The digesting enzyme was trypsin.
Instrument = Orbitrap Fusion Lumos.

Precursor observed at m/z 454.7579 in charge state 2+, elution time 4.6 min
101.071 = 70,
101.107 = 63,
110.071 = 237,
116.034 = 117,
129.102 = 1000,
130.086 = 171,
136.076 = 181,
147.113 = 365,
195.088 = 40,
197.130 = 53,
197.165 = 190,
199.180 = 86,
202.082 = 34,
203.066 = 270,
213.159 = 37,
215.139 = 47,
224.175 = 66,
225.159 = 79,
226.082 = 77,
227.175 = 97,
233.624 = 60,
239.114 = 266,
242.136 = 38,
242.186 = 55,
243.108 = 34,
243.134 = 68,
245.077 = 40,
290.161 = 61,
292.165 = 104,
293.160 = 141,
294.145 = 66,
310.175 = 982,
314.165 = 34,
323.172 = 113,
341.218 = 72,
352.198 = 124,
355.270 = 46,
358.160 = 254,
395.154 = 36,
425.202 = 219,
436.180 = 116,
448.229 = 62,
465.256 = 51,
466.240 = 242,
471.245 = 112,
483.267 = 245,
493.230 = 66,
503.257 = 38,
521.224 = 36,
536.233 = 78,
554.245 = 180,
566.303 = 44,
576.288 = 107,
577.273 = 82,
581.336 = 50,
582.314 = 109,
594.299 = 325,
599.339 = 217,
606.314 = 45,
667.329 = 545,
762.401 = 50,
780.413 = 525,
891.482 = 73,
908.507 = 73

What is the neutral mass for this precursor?
M = (m/z − 1.00728) × 2 = 907.501 Da.

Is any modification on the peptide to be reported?
None.

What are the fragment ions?
147.113: y1 +K, 310.175: y2 +Y, 425.202: y3 +D, 554.245: y4 +E, 667.329: y5 +L, 780.413: y6 +L, 242.186: b2 +KL, 355.270: b3 +L, 599.339: b5 +ED, 762.401: b6 +Y, 129.102: y1-H2O, 130.086: y1-NH3, 292.165: y2-H2O, 536.233: y4-H2O, 224.175: b2-H2O, 225.159: b2-NH3, 582.314: b5-NH3, 101.107: a1, 908.507: p, 199.180: internal LL-CO, 215.139: internal LE-CO, 227.175: internal LL, 243.134: internal LE, 245.077: internal ED, 358.160: internal LED, 471.245: internal LLED, 521.224: internal LEDY, 136.076: imm(Y)

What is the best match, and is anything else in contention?
KLLEDYK
Probability correct: 0.98

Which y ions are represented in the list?
y1, y2, y3, y4, y5 and y6.

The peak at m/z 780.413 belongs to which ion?
Peak m/z 780.413 -> y6: the last 6 residues (LLEDYK), charge 1+.

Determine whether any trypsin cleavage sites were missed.
1, C-terminal to K1.

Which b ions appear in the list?
b2, b3, b5 and b6.